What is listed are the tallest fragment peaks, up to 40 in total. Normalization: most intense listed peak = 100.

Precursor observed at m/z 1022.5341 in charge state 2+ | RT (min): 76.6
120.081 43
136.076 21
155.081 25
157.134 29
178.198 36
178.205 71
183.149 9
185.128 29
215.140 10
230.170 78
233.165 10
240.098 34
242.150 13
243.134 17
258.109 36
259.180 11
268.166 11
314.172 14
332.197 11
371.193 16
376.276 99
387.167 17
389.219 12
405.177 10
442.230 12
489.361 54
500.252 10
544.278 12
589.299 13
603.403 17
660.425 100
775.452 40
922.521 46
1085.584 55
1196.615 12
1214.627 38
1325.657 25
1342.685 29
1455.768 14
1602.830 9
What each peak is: y1 at 376.276, y2 at 489.361, y3 at 603.403, y4 at 660.425, y5 at 775.452, y6 at 922.521, y7 at 1085.584, y8 at 1214.627, y9 at 1342.685, y10 at 1455.768, y11 at 1602.830, b2 at 185.128, b3 at 314.172, b4 at 442.230, b5 at 589.299, y8-18 at 1196.615, y9-17 at 1325.657, a2 at 157.134, LE-28 internal at 215.140, EQ-18 internal at 240.098, LQ internal at 242.150, LE internal at 243.134, EQ internal at 258.109, LEQ internal at 371.193, EQF-18 internal at 387.167, QFL internal at 389.219, EQF internal at 405.177, F immonium at 120.081, Y immonium at 136.076, whole tag at 230.170
Leading candidate: ALEQFLQEYFDGNLK[TMT6plex]
Match probability: 99%
Elemental formula: C92[13C]4H143N20[15N]O28
Theoretical neutral mass: 2043.0516 Da
Intensity explained: 82%
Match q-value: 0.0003
Protein match: Protein disulfide-isomerase A3 (Pdia3, P27773)
Residues: 348-362
Organism: Mus musculus
Measured neutral mass: 2043.054 Da

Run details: This one is from Mus musculus. The sample: run type: fraction series; material: liver; genotype: Hlcs floxed; time: 24 h fasted; tmt mix: eGFP-injected control and iCre-injected Hlcs liver knockout; fraction: 6. Peptides were generated by digestion with trypsin. Fragmentation by HCD; spectra measured on Orbitrap Fusion Lumos.